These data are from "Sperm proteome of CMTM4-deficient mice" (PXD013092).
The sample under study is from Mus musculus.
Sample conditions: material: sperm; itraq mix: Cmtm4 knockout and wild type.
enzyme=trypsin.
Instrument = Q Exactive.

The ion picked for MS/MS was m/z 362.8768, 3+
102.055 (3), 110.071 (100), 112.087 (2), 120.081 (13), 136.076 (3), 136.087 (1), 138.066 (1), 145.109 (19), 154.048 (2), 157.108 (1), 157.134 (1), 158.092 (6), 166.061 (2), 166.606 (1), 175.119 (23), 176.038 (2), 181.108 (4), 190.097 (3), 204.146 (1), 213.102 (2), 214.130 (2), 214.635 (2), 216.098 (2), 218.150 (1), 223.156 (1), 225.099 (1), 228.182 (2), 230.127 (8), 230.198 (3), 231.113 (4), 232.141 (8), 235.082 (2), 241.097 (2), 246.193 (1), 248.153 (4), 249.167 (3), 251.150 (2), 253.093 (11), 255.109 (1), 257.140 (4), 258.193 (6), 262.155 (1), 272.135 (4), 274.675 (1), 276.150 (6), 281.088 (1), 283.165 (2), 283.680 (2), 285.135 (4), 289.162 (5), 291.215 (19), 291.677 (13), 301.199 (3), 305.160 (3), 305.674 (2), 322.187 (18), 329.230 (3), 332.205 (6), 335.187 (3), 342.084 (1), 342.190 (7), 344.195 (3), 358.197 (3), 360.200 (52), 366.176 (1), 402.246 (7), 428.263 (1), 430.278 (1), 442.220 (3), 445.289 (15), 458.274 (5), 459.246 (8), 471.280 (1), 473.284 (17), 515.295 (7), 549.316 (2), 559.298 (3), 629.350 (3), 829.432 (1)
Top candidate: [iTRAQ4plex]-LAEGLHFR, very strong, 99%
Taxon: Mus musculus
Specificity: one end was not made by the enzyme
Peak annotations:
immonium E: 102.055
immonium H: 110.071
immonium R-17: 112.087
immonium F: 120.081
intact tag: 145.109
y1-18: 157.108
y1-17: 158.092
y1: 175.119
internal LH-28: 223.156
y3^2: 230.127
a1: 230.198
internal LH: 251.150
internal HF-28: 257.140
b1: 258.193
internal HF: 285.135
y2-17: 305.160
y2: 322.187
b2: 329.230
a3: 430.278
y3-17: 442.220
b3: 458.274
y3: 459.246
b4: 515.295
y5: 629.350
y7: 829.432